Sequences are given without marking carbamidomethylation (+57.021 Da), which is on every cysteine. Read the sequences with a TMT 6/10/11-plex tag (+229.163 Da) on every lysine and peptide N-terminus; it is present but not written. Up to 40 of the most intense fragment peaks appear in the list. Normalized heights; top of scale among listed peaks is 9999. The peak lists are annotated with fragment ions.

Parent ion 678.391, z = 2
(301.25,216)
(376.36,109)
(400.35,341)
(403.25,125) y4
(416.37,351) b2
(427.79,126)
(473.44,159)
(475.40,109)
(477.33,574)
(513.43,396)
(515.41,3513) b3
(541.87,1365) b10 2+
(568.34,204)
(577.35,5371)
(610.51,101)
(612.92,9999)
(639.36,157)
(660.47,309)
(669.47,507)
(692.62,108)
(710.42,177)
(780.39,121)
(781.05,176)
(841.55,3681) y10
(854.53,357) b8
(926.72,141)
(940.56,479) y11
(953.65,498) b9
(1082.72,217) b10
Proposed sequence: SVVPGGGAVEAAL (prob. 99%)
Formula: C57[13C]4H103N14[15N]O19
Share of listed intensity explained: 35%
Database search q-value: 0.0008
Protein match: T-complex protein 1 subunit alpha (TCP1, P17987)
Taxon: Homo sapiens
Precursor neutral mass: 1354.767 Da
Termini: one end was not made by the enzyme

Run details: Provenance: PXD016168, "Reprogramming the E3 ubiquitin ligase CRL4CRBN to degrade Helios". Taxonomy: Homo sapiens. Experimental condition: run type: fraction series; strain: Jurkat; material: cells; health: T-cell acute lymphoblastic leukemia cell line; time: 4 hours; tmt channels: vehicle (DMSO) x3, ALV1 1 µM, ALV2 1 µM; fraction: 23. Digestion was done with trypsin. Recorded with CID fragmentation (instrument: Orbitrap Fusion Lumos). Fragment masses are of low resolution, good to about 0.5 m/z.